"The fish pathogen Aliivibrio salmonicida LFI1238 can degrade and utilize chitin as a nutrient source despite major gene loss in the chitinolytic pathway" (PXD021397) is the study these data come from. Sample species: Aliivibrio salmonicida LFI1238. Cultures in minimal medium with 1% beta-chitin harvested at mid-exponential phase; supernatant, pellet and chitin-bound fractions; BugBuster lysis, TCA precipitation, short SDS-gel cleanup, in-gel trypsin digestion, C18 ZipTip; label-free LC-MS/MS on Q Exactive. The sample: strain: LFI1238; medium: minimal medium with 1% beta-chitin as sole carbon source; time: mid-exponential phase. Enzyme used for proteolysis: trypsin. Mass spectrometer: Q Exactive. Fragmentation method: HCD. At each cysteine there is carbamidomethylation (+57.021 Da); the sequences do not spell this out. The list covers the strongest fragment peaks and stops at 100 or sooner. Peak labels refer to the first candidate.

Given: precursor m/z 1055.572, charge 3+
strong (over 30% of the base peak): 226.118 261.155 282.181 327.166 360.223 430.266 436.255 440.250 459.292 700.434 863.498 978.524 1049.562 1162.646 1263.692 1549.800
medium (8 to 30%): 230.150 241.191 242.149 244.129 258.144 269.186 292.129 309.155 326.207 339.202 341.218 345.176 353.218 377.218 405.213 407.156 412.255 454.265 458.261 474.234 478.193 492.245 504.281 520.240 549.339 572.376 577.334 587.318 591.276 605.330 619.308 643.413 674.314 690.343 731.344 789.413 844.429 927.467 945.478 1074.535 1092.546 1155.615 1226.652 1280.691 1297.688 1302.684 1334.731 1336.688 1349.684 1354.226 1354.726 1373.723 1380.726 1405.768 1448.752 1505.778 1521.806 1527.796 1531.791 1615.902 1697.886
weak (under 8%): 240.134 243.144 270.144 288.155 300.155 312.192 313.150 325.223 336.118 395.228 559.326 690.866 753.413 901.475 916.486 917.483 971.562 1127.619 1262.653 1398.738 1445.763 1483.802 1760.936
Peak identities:
- y2 +NK, 261.155
- y3 +V, 360.223
- y4 +V, 459.292
- y4(2+), 230.150
- y5 +I, 572.376
- y6 +A, 643.413
- y7 +G, 700.434
- y8 +Y, 863.498
- y9 +D, 978.524
- y10 +A, 1049.562
- y11 +I, 1162.646
- y12 +T, 1263.692
- y13 +A, 1334.731
- y14 +A, 1405.768
- y16 +PI, 1615.902
- y24(2+), 1280.691
- y25(2+) +F, 1354.226
- b3 +SLS, 288.155
- b4 +G, 345.176
- b5 +I, 458.261
- b6 +F, 605.330
- b13, 1448.752
- b14 +T, 1549.800
- y2-18, 243.144
- y2-17, 244.129
- b3-18, 270.144
- b4-18, 327.166
- b5-18, 440.250
- b6-18, 587.318
- b14-18, 1531.791
- a5, 430.266
- a6, 577.334
- a14, 1521.806
- PQ internal, 226.118
- LSG-18 internal, 240.134
- GAI internal, 242.149
- LSG internal, 258.144
- PIA internal, 282.181
- YGA internal, 292.129
- IAD internal, 300.155
- LTP internal, 312.192
- PQS internal, 313.150
- DYG internal, 336.118
- GAIV internal, 341.218
- PIAA internal, 353.218
- SGIF internal, 405.213
- ADYG internal, 407.156
- PIAAT internal, 454.265
- PQSFRD internal, 731.344
- y25(2+) M+1, 1354.726
Sequence: SLSGIFPQSFRDLTPIAATIADYGAIVVNK
Confidence: 99%
Also possible: n/a
Monoisotopic mass: 3163.6918 Da | Matched intensity: 68% | Bond coverage: 19 of 29 | Protein: Exported protein (VSAL_I2192, B6EIK7) | Protein positions: 106-135 | Measured neutral mass: 3163.694 Da